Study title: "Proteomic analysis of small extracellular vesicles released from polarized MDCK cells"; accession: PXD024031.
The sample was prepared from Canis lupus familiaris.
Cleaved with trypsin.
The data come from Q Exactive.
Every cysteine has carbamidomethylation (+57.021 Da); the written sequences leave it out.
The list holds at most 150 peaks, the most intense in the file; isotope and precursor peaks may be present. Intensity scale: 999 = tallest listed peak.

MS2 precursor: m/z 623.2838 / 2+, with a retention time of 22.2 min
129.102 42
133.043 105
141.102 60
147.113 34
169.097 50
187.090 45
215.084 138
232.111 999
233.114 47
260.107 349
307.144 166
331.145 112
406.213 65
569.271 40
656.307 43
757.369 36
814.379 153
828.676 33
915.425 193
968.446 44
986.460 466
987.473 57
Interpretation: CVATGTSYVCK
Est. probability: 99%
Other candidates: none in contention
Mods: only the fixed ones; Elemental formula: C51H84N14O18S2; Matched intensity: 87%; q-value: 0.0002; Measured neutral mass: 1244.553 Da; Order not fixed by the main ion series: C1-V2, G5-T6
Labelled peaks:
147.113 → y1 +K
307.144 → y2 +C
406.213 → y3 +V
569.271 → y4 +Y
656.307 → y5 +S
814.379 → y7 +GT
915.425 → y8 +T
986.460 → y9 +A
260.107 → b2 +CV
331.145 → b3 +A
129.102 → y1-H2O
968.446 → y9-H2O
133.043 → a1
232.111 → a2
233.114 → a2 13C